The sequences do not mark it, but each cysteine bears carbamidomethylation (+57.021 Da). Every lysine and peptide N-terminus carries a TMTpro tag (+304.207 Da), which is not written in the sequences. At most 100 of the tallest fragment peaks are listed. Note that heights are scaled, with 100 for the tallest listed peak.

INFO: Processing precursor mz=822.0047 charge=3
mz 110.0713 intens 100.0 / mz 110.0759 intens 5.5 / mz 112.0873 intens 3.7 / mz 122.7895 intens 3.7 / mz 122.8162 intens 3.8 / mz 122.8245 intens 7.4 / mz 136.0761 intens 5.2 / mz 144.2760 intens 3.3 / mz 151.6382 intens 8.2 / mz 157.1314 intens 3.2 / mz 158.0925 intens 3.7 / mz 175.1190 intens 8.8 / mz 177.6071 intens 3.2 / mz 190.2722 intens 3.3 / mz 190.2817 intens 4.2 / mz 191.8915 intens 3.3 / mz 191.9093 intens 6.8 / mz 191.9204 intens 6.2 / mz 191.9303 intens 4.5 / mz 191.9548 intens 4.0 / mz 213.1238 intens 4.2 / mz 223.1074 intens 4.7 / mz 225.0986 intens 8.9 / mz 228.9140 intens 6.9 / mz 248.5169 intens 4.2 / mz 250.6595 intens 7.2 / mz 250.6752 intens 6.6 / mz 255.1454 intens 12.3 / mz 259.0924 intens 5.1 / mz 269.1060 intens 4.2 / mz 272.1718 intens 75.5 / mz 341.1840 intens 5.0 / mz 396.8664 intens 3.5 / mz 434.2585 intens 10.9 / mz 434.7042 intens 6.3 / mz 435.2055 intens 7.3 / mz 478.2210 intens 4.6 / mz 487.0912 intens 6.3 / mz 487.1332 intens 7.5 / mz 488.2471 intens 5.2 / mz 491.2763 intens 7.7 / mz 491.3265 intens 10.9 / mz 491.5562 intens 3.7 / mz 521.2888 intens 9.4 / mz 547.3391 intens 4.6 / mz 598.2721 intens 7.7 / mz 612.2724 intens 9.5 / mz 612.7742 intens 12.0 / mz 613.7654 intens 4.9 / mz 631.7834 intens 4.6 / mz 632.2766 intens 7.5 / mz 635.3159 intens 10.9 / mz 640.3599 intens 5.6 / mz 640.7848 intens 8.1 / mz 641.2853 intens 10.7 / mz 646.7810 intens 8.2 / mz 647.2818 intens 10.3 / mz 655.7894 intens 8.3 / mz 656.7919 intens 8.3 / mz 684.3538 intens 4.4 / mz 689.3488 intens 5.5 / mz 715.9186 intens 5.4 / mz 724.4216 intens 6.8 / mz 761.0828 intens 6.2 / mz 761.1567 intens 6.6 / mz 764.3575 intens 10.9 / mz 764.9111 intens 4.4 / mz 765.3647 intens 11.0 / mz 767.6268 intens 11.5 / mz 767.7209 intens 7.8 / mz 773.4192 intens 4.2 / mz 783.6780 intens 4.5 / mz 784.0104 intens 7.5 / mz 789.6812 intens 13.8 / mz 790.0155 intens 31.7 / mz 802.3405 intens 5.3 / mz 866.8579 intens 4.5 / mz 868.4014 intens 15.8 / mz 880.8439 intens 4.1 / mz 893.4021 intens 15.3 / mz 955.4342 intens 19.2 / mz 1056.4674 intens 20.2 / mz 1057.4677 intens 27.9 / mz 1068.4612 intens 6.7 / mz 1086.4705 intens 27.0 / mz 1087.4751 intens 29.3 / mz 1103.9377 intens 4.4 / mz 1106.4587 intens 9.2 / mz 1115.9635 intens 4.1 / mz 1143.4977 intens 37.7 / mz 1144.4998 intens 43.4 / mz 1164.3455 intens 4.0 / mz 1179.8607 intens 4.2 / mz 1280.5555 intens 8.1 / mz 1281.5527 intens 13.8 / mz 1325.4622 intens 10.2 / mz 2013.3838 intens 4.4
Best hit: ESYS[+79.9663]DSMHSYEEFSEPR (confidence 95%)
Modified residues: phosphorylation on S4 | Molecular formula: C96[13C]7H148N23[15N]2O41PS | Precursor mass error: +1.0 ppm | Share of listed intensity explained: 54% | Backbone bonds with an ion: 12 of 16 | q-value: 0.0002 | Protein's organism: Mus musculus | Neutral mass: 2462.992 Da
Peaks accounted for: 110.0713: immonium H | 112.0873: immonium R-NH3 | 136.0761: immonium Y | 158.0925: y1-NH3 | 175.1190: y1 | 225.0986: internal-HS | 255.1454: y2-NH3 | 259.0924: internal-EE | 269.1060: internal-MH | 272.1718: y2 | 434.2585: b1 | 488.2471: y4 | 521.2888: b2 | 612.2724: b8-H3PO4^2 | 612.7742: b8-H3PO4^2 iso1 | 635.3159: y5 | 640.7848: y10^2 | 641.2853: y10^2 iso1 | 655.7894: b9-H3PO4^2 | 684.3538: b3 | 764.3575: y6 | 868.4014: b5-H3PO4 | 893.4021: y7 | 955.4342: b6-H3PO4 | 1056.4674: y8 | 1086.4705: b7-H3PO4 | 1087.4751: b7-H3PO4 iso1 | 1143.4977: y9 | 1144.4998: y9 iso1 | 1280.5555: y10

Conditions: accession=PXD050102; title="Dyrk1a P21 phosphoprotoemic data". The sample comes from Mus musculus. Digestion: trypsin. Tandem mass spectra were obtained on Orbitrap Fusion by means of HCD fragmentation.